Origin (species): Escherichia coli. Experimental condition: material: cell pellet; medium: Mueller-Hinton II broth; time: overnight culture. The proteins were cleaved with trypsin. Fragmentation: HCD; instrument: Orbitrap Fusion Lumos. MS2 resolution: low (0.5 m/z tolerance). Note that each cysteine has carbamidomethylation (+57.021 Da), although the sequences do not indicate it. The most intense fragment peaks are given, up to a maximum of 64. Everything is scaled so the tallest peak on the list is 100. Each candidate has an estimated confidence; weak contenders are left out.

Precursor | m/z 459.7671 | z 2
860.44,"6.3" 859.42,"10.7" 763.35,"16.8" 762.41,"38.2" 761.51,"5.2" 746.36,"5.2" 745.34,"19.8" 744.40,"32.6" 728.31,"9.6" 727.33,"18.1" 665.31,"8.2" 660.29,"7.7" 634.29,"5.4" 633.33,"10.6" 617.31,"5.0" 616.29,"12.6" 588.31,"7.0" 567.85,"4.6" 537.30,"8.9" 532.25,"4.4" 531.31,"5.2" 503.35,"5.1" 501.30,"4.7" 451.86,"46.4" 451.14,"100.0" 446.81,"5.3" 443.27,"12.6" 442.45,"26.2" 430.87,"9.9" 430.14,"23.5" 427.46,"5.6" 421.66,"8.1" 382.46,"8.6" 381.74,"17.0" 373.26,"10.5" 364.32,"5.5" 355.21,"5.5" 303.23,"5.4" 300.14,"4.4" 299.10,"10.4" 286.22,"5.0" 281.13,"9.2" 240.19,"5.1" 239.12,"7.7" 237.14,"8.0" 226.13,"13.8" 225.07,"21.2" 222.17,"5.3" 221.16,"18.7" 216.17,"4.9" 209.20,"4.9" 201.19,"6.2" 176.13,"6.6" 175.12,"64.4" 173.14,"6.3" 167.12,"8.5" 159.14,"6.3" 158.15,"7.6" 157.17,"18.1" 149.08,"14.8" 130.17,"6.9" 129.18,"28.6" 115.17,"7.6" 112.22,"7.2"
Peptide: RPQFSKR
Probability correct: 99%
Calculated monoisotopic mass: 917.5195 Da
Matched intensity: 48%
Source protein: Small ribosomal subunit protein uS9 (rpsI, P0A7X5)
Location: 124-130
Taxon: Escherichia coli
Marked peaks:
175.12 → y1+
303.23 → y2+
537.30 → y4+
665.31 → y5+
762.41 → y6+
381.74 → y6++
616.29 → b5+
744.40 → b6+
157.17 → y1-H2O+
286.22 → y2-NH3+
237.14 → b2-NH3+
727.33 → b6-NH3+
129.18 → a1+
501.30 → a4+
588.31 → a5+
451.14 → p-H2O++
617.31 → b5+ isotope
728.31 → b6-NH3+ isotope
763.35 → y6+ isotope